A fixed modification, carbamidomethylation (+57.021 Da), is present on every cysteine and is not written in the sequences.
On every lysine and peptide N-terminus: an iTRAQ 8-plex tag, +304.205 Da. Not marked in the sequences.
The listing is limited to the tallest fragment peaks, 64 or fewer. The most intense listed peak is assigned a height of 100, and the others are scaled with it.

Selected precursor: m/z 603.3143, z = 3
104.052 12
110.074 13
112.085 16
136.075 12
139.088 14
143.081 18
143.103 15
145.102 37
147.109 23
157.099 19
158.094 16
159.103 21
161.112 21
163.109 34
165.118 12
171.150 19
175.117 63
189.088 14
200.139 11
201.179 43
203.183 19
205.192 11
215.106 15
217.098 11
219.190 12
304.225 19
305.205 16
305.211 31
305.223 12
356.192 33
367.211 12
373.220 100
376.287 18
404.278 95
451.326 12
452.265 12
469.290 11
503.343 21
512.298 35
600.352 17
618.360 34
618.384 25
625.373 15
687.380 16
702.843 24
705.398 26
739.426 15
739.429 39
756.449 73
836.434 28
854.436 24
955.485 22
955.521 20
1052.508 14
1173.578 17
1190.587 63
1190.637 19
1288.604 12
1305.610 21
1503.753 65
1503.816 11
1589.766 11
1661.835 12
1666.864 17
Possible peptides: {"VVDSMTDNLRPTR": "confident"}
Formula: C68[13C]7H130N23[15N]O25S; Theoretical neutral mass: 1806.9565 Da; Share of listed intensity explained: 54%; Cleavages seen: 8 of 12; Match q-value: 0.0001; Residues the ladder does not order: T6-D7, N8-R10, P11-T12
Ion assignments: 104.052 [Imm-M], 112.085 [Imm-R-NH3], 158.094 [y1-NH3], 175.117 [y1], 305.211 [intact tag], 356.192 [y3-NH3], 373.220 [y3], 376.287 [a1], 404.278 [b1], 503.343 [b2], 512.298 [y4-NH3], 600.352 [b3-H2O], 618.384 [b3], 625.373 [y5-NH3], 687.380 [b4-H2O], 702.843 [y12^2], 705.398 [b4], 739.426 [y6-NH3], 756.449 [y6], 836.434 [b5], 854.436 [y7-NH3], 955.485 [y8-NH3], 1052.508 [b7], 1173.578 [y10-NH3], 1190.587 [y10], 1288.604 [y11-NH3], 1305.610 [y11]

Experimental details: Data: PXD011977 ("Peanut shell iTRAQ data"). The biological source of the sample is Arachis hypogaea. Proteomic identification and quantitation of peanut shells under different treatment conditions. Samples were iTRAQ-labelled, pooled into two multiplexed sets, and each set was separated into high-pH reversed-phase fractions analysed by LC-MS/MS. Sample conditions: run type: fraction series; material: shell; extract: high-pH reversed-phase peptide fraction; itraq channels: mixed treatment conditions. Peptides were produced with trypsin as the protease. Which instrument? TripleTOF 5600.